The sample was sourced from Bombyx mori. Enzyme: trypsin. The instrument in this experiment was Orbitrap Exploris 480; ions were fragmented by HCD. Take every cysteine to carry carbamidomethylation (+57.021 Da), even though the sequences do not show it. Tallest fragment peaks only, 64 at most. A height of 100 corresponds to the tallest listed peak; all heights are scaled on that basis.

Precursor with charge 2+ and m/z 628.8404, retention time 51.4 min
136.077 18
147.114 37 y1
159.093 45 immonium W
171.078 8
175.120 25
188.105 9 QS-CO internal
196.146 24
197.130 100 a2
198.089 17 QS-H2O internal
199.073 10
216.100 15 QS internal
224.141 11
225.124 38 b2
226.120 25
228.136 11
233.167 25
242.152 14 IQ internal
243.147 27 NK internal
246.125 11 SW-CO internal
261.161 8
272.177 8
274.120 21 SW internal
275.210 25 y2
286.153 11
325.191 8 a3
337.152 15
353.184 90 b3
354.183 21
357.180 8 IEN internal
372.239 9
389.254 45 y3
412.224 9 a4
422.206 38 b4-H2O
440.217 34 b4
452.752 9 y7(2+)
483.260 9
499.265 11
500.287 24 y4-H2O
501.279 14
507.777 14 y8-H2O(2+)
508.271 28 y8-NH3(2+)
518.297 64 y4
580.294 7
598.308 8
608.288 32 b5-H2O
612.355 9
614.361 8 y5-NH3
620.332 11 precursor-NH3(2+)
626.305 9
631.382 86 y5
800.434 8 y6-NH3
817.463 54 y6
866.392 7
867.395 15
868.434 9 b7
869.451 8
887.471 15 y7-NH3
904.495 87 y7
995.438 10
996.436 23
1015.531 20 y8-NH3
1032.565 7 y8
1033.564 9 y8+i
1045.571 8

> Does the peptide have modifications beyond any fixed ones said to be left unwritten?
Yes, modified as follows: cyclisation to pyroglutamate on the N-terminus.

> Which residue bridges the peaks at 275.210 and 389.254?
That is a gap of 114.044, so it matches asparagine (N) (residue mass 114.043).

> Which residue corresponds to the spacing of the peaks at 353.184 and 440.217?
The match is serine (S): gap 87.033, residue mass 87.032.

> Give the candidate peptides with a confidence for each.
1. (pyro)-QIQSWIENKK: 99%